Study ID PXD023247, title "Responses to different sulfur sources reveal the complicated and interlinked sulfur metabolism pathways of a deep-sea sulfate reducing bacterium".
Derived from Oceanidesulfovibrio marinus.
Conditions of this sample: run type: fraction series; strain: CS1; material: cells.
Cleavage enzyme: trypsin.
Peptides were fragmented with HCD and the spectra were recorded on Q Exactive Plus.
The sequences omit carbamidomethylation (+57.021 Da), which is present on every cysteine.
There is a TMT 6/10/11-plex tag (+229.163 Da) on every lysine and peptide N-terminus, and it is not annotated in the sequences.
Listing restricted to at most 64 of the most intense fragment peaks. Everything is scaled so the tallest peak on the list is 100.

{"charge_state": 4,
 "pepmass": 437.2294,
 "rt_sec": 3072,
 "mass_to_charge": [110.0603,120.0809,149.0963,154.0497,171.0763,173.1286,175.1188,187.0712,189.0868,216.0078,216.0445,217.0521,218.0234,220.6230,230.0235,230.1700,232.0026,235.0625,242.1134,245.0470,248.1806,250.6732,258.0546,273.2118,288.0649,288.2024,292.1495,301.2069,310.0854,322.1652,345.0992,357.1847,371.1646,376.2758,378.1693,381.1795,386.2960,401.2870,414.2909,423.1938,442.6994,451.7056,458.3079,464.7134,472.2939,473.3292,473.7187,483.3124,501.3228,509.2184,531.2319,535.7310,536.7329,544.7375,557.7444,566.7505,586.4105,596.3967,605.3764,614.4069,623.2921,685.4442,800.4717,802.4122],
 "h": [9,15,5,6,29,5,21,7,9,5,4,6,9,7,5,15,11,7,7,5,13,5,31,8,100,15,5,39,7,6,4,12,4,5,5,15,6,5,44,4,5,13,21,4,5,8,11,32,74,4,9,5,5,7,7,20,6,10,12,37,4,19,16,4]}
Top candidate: ALSLADTSDFGILR, carrying a calcium ion in place of two protons (+37.947 Da) at an undetermined site (prob. 90%)
Protein: ACT domain-containing protein (DQK91_07130, A0A6P1ZK42); Position in protein: 33-46
Ion assignments: 120.0809 Imm-F, 171.0763 internal TS-H2O, 175.1188 y1, 187.0712 internal AD, 189.0868 internal TS, 230.1700 whole tag, 273.2118 a1, 288.2024 y2, 301.2069 b1, 371.1646 y6-NH3++, 386.2960 a2, 401.2870 y3, 414.2909 b2, 423.1938 y7++, 458.3079 y4, 464.7134 y8-H2O++, 473.3292 a3, 473.7187 y8++, 483.3124 b3-H2O, 501.3228 b3, 531.2319 y9++, 557.7444 y10-H2O++, 566.7505 y10++, 586.4105 a4, 596.3967 b4-H2O, 605.3764 y5, 614.4069 b4, 623.2921 y11++, 685.4442 b5, 800.4717 b6